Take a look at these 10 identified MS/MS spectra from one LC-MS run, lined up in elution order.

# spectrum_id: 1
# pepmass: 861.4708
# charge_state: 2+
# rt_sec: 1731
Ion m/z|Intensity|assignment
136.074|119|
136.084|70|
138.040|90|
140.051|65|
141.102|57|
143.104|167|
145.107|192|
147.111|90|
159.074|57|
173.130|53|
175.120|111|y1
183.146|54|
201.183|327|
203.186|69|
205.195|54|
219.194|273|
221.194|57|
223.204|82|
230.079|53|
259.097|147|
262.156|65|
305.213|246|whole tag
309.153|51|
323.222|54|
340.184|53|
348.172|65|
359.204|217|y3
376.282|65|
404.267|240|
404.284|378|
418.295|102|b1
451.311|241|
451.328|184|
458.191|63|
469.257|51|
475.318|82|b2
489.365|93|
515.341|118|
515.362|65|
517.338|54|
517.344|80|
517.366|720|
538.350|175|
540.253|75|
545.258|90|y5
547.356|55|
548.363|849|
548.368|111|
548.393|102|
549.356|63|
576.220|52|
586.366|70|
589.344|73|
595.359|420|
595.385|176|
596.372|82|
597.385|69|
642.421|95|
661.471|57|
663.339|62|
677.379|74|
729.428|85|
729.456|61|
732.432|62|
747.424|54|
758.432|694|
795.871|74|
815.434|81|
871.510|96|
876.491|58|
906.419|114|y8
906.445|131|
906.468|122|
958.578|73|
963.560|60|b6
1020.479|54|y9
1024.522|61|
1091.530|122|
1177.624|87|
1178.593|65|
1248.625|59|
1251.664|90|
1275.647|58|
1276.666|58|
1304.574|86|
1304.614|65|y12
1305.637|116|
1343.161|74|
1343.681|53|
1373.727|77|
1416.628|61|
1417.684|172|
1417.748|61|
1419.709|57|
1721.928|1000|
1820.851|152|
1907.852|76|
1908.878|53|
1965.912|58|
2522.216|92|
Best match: [+304.2054]-LGNLNFVDADSPR
Estimated confidence: probable, 90%
Precursor error: +12.7 ppm
Bond coverage: 8 of 12
Species: Arachis hypogaea
Order taken from the database: N3-L4, V7-D8, A9-D10, S11-P12

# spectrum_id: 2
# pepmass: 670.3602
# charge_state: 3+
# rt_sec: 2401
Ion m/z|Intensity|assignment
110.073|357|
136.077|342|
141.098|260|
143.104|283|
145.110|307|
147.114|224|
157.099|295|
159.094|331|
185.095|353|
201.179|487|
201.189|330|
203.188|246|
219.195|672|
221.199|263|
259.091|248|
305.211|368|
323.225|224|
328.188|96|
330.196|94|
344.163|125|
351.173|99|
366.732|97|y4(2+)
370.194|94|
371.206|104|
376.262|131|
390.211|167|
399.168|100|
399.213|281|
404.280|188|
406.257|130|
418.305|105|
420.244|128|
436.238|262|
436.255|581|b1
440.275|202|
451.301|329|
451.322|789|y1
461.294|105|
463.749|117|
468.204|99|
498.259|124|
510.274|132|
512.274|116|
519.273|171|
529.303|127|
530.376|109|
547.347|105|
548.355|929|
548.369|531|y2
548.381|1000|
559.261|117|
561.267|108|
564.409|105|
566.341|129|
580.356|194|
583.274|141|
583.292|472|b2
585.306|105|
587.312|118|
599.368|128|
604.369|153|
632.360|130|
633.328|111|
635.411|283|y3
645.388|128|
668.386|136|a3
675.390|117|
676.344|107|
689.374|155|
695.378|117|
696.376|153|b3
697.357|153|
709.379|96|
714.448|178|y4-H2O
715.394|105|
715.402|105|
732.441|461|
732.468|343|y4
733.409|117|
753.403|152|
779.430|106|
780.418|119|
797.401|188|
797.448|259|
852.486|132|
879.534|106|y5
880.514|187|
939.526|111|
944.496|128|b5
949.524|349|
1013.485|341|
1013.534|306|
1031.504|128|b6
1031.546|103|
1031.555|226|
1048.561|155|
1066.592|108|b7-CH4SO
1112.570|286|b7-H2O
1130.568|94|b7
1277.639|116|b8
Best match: [+304.2054]-MM[+15.9949]LTFSVFPSPK[+304.2054]
Estimated confidence: secure, 98%
Precursor error: -19.9 ppm
Bond coverage: 10 of 11
Order taken from the database: T4-F5

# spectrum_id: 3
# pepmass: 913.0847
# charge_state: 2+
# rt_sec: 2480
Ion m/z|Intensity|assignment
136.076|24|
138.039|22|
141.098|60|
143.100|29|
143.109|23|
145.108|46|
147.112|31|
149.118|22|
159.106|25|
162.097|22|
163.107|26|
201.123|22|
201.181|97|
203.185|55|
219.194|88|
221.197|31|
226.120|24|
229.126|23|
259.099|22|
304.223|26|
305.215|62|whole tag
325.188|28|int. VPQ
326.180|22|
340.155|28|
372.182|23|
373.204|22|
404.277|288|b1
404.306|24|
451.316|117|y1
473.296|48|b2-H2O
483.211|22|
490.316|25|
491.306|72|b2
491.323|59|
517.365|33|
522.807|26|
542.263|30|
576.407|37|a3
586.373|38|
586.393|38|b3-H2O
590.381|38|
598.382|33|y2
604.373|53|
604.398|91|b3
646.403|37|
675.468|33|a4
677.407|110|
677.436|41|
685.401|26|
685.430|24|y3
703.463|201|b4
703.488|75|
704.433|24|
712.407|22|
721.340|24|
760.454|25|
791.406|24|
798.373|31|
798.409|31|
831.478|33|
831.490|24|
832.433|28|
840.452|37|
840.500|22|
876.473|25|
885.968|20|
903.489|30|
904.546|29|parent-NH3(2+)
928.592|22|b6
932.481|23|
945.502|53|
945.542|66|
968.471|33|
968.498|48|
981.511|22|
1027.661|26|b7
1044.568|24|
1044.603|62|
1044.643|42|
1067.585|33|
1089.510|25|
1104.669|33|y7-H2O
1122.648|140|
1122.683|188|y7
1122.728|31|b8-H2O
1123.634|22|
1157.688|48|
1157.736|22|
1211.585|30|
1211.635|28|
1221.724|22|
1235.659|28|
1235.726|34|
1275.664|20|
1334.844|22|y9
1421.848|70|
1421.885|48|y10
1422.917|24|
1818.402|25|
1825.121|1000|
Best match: [+304.2054]-VSIVPQVLSFK[+304.2054]
Estimated confidence: secure, 99%
Precursor error: +11.7 ppm
Bond coverage: 9 of 10
Order taken from the database: P5-Q6

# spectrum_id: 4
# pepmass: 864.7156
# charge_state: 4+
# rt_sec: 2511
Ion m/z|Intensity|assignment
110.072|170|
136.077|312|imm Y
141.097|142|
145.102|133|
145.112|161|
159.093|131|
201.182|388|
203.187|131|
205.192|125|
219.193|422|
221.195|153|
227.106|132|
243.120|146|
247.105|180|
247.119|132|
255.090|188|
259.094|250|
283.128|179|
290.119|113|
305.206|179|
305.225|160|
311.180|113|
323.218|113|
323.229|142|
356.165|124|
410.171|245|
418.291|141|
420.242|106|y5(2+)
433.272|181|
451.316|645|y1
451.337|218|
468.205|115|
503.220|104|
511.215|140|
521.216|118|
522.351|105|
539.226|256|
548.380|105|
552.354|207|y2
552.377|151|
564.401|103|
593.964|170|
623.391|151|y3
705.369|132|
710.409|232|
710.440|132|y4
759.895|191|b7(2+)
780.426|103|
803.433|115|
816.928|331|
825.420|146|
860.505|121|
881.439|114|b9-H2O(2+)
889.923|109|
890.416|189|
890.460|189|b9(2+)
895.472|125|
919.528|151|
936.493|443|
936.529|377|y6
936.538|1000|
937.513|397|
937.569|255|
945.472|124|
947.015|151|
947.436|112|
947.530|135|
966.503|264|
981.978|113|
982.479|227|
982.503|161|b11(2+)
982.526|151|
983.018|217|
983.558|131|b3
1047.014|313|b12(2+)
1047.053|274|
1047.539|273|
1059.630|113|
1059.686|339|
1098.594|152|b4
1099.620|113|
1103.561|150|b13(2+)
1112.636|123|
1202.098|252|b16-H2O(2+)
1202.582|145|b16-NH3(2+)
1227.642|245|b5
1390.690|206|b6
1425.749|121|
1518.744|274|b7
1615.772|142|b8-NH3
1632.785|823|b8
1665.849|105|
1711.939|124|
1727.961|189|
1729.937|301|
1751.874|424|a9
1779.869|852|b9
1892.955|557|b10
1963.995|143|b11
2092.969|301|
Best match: [+304.2054]-K[+304.2054]MDDEYQNFLAELGGTVPESATK[+304.2054]
Estimated confidence: secure, 99%
Precursor error: +7.9 ppm
Bond coverage: 17 of 22
Order taken from the database: K1-D3, G14-V17

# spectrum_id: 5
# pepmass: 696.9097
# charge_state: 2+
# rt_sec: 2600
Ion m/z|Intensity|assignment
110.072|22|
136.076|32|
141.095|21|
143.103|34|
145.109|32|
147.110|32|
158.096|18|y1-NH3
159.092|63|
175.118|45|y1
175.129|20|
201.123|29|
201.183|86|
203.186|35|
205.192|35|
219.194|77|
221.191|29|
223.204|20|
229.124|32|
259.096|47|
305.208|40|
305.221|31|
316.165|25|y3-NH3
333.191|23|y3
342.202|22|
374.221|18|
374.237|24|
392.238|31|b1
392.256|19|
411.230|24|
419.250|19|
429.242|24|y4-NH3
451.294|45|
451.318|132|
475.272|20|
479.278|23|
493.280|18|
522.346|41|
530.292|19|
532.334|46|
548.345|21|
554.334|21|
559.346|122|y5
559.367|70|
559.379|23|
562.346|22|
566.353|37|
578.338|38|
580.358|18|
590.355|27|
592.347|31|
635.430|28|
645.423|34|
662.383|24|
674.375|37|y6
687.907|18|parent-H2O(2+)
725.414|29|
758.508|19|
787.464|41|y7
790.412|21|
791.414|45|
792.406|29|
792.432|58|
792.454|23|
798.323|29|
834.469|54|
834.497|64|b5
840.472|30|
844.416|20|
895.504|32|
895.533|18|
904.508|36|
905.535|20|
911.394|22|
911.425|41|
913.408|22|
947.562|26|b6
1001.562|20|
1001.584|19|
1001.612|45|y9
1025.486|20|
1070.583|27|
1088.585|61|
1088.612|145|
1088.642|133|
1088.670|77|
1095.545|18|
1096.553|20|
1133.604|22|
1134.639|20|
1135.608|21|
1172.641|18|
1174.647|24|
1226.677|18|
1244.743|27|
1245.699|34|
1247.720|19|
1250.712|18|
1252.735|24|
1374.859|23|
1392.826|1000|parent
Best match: [+304.2054]-STLLDILSAR
Estimated confidence: probable, 90%
Precursor error: -17.4 ppm
Bond coverage: 7 of 9
Order taken from the database: T2-L3, S8-A9

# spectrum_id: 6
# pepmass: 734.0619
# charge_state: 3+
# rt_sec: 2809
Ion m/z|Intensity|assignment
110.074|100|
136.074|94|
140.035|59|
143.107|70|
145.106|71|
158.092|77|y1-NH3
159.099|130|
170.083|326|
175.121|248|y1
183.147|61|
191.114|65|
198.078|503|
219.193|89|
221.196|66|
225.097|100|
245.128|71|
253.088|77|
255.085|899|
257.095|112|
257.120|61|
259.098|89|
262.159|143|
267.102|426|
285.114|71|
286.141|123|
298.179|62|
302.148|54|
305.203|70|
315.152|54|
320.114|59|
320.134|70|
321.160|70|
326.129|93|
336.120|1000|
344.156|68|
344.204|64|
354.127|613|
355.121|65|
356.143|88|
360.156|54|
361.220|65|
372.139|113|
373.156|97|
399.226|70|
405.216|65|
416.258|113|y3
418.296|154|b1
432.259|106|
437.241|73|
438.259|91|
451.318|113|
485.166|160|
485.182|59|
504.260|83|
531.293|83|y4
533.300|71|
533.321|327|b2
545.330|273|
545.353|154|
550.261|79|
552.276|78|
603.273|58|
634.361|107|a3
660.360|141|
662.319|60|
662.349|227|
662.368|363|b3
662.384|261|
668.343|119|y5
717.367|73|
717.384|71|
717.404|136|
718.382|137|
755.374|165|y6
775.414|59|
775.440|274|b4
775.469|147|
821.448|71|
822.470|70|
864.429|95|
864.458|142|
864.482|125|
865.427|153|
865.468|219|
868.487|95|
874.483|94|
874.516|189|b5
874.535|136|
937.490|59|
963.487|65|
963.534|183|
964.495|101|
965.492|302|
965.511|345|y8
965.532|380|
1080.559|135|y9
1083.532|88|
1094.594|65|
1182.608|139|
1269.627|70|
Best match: [+304.2054]-LDEIVVFDPLSHDQLR
Estimated confidence: secure, 99%
Precursor error: -9.2 ppm
Bond coverage: 12 of 15
Order taken from the database: V6-F7, P9-L10, Q14-L15

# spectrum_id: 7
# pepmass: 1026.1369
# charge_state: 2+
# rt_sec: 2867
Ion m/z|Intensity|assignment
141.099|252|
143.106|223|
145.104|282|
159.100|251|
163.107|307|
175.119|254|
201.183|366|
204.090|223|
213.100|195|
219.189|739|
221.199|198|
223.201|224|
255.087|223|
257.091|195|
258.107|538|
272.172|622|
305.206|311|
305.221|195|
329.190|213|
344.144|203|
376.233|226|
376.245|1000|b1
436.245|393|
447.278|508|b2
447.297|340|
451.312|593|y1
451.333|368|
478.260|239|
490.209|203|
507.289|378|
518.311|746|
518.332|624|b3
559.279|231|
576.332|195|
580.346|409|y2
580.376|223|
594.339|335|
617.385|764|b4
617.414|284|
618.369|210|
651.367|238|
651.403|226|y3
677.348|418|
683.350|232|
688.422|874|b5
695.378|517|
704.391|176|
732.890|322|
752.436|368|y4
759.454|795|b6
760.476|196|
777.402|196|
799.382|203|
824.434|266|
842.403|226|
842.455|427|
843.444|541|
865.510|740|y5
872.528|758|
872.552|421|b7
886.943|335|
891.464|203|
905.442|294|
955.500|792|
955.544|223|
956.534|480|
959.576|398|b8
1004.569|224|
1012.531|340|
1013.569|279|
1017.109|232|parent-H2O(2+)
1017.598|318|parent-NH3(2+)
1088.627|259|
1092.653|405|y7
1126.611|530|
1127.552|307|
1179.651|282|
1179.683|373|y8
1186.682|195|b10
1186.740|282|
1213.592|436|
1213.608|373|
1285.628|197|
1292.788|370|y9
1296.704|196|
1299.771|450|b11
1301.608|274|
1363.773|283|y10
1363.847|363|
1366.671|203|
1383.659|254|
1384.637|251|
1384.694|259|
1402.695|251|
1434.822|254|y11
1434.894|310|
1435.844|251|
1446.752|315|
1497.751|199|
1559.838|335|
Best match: [+304.2054]-AAAVAALSQVLTAEK[+304.2054]
Estimated confidence: secure, 99%
Precursor error: +16.8 ppm
Bond coverage: 13 of 14
Order taken from the database: Q9-V10

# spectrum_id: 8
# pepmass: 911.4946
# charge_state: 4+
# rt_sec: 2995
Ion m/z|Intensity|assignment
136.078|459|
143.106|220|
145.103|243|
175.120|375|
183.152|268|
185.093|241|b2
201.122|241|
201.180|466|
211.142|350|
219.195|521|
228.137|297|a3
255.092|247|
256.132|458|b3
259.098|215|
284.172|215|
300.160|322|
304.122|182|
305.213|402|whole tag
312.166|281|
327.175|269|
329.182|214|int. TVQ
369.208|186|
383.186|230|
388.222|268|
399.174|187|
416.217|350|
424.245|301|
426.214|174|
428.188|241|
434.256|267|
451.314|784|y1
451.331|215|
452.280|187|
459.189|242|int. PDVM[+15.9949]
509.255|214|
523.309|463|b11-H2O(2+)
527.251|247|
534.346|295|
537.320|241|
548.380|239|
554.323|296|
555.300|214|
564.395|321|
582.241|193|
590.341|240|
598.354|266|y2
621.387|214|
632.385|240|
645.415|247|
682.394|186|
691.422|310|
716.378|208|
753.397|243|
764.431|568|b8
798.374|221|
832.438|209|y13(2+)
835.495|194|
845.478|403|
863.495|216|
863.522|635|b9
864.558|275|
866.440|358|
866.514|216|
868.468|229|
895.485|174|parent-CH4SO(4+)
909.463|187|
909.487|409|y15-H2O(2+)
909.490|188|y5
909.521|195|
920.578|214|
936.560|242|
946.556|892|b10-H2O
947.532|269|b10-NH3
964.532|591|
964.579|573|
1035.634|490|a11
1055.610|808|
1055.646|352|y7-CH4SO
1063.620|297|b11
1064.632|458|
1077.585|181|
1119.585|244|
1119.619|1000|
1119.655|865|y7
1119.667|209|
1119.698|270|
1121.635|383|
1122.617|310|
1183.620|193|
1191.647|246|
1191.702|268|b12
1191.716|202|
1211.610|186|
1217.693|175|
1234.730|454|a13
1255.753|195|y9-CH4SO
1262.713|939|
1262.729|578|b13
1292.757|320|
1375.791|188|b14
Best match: [+42.0106]-AAAAARPIVTVQALEGDMATDSAATVPLPDVM[+15.9949]K[+304.2054]
Estimated confidence: probable, 90%
Precursor error: +14.9 ppm
Bond coverage: 13 of 32
Order taken from the database: A1-A2, A4-I8, T10-V11, E15-T20, D21-V26, P27-L28, P29-V31

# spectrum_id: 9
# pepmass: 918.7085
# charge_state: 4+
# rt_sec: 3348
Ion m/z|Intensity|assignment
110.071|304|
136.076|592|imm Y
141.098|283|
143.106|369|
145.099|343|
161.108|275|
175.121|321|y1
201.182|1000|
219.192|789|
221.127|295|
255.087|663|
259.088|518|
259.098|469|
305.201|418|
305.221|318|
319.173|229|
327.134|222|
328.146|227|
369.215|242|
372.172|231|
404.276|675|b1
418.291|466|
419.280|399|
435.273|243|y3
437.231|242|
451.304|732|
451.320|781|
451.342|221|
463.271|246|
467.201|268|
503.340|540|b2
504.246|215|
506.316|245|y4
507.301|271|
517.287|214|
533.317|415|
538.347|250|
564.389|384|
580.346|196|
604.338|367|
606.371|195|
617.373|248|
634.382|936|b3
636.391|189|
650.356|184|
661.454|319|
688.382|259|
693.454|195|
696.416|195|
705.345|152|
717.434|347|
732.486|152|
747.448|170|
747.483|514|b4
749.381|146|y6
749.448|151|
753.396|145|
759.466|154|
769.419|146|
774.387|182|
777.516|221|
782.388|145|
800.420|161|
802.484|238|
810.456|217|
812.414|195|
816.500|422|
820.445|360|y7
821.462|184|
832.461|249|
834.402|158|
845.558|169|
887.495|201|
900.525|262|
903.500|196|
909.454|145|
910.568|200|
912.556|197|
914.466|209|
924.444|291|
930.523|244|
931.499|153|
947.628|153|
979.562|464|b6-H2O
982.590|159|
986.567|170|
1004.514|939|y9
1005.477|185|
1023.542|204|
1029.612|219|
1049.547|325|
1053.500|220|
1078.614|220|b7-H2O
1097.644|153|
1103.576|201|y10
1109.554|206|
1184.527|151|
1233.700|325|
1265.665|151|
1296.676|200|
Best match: [+304.2054]-VVMIYSVSDETNEFEDSGDFVSPAQDALFR
Estimated confidence: probable, 90%
Precursor error: +20.6 ppm
Bond coverage: 11 of 29
Order taken from the database: Y5-F20, S22-P23, Q25-D26, L28-F29

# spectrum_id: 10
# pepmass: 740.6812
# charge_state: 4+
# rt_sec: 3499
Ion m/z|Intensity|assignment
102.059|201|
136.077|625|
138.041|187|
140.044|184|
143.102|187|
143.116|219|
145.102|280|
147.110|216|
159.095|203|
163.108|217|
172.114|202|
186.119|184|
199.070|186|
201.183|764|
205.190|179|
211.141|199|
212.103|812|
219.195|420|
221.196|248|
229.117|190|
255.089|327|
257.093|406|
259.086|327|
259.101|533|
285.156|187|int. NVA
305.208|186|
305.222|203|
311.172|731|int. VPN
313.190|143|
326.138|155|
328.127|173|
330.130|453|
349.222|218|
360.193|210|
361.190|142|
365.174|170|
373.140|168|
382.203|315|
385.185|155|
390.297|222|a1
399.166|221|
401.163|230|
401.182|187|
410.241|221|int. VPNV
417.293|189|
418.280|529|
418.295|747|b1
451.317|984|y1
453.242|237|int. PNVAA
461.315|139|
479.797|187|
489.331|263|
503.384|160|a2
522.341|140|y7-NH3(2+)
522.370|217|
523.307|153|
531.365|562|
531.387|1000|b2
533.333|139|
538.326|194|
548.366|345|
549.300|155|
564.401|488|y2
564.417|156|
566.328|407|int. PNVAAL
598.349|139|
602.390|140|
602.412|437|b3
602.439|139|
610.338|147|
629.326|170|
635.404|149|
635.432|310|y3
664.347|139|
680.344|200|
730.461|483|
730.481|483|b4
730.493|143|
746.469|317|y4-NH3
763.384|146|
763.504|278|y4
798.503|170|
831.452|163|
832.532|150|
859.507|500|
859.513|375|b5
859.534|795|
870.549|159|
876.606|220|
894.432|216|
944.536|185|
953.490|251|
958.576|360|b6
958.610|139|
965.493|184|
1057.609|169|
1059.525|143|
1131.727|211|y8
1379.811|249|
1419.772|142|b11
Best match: [+304.2054]-LLAQEVSSSEAVPNVAALLQALK[+304.2054]
Estimated confidence: secure, 99%
Precursor error: -8.7 ppm
Bond coverage: 12 of 22
Order taken from the database: S7-A11, V12-V15, A16-L19

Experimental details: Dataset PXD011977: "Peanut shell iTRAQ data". The sample was prepared from Arachis hypogaea. Proteomic identification and quantitation of peanut shells under different treatment conditions. Samples were iTRAQ-labelled, pooled into two multiplexed sets, and each set was separated into high-pH reversed-phase fractions analysed by LC-MS/MS. Sample conditions: run type: fraction series; material: shell; extract: high-pH reversed-phase peptide fraction; itraq channels: mixed treatment conditions. Enzyme: trypsin. Instrument for these spectra: TripleTOF 5600.